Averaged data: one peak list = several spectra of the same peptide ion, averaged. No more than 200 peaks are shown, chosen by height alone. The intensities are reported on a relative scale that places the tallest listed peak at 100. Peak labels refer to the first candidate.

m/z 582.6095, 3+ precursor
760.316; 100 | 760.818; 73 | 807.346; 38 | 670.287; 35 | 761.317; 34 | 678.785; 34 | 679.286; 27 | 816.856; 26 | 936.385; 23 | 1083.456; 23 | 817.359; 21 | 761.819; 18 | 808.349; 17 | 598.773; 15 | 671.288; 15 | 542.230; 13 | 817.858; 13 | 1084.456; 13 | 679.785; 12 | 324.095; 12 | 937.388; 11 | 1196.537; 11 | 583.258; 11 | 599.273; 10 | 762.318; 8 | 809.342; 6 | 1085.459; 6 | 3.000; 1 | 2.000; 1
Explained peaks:
670.287 → y5
807.346 → y6 +H
936.385 → y7 +E
1083.456 → y8 +F
542.230 → y8(2+)
1196.537 → y9 +L
598.773 → y9(2+)
678.785 → y10(2+) +C[Carbamidomethyl]
760.316 → y11(2+) +Y
816.856 → y12(2+) +I
324.095 → int. YC[Carbamidomethyl]
599.273 → y9(2+) isotope
671.288 → y5 isotope
679.286 → y10(2+) isotope
679.785 → y10(2+) 2nd isotope
760.818 → y11(2+) isotope
761.317 → y11(2+) 2nd isotope
761.819 → y11(2+) 3rd isotope
808.349 → y6 isotope
809.342 → y6 2nd isotope
817.359 → y12(2+) isotope
817.858 → y12(2+) 2nd isotope
937.388 → y7 isotope
1084.456 → y8 isotope
1085.459 → y8 2nd isotope
Sequence: IIYC[Carbamidomethyl]LFEHSFC[Carbamidomethyl]TR, high, 99%
Modifications: carbamidomethylation on C4 and carbamidomethylation on C11 | Chemical formula: C79H116N20O21S2 | Explained intensity: 97% | Bonds covered: 8 of 12

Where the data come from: Biological source: Zea mays. Fragmentation mode: CID.